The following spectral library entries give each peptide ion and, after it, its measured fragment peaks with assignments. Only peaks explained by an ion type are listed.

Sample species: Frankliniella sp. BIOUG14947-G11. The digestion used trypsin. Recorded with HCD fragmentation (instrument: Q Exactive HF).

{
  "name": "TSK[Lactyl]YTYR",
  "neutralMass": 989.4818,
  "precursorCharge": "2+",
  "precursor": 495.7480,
  "peaks": {"161.092": [36, "a2"], "175.119": [20, "y1"], "189.087": [23, "b2"], "270.144": [6, "internal-SK[Lactyl]-H2O"], "288.155": [9, "internal-SK[Lactyl]"], "338.182": [10, "y2"], "371.192": [12, "b3-H2O"], "389.202": [7, "b3"], "392.701": [5, "y5-H2O++"], "401.707": [24, "y5++"], "439.230": [42, "y3"], "445.223": [11, "y6++"], "602.293": [100, "y4"], "802.409": [71, "y5"], "871.429": [8, "y6-H2O"], "889.438": [21, "y6"]}
}
Confidence: strong

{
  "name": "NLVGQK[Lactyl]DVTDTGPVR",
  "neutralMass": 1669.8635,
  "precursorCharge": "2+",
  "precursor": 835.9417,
  "peaks": {"175.119": [22, "y1"], "200.139": [47, "a2"], "228.134": [71, "b2"], "327.203": [54, "b3"], "386.203": [13, "internal-GQK[Lactyl]"], "428.261": [12, "y4"], "529.309": [30, "y5"], "644.335": [19, "y6"], "713.858": [14, "y13-NH3++"], "722.375": [33, "y13++"], "745.383": [26, "y7"], "844.449": [15, "y8"], "959.475": [73, "y9"], "1159.584": [31, "y10"], "1287.644": [15, "y11"], "1344.675": [100, "y12"], "1443.738": [22, "y13"]}
}
Confidence: strong

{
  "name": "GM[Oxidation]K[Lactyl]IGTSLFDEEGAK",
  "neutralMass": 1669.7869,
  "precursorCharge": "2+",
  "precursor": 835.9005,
  "peaks": {"129.102": [11, "y1-H2O"], "147.112": [9, "y1"], "205.064": [9, "b2"], "341.181": [13, "b3-CH4SO"], "404.213": [6, "y4"], "405.180": [82, "b3"], "490.269": [7, "a4"], "518.263": [11, "b4"], "533.256": [9, "y5"], "648.285": [10, "y6"], "795.350": [10, "y7"], "803.897": [10, "parent-CH4SO++"], "995.463": [15, "y9"], "1096.508": [12, "y10"], "1135.529": [8, "y11-H2O"], "1136.528": [8, "y11-H2O isotope"], "1153.533": [100, "y11"], "1266.621": [27, "y12"], "1466.733": [8, "y13"]}
}
Confidence: strong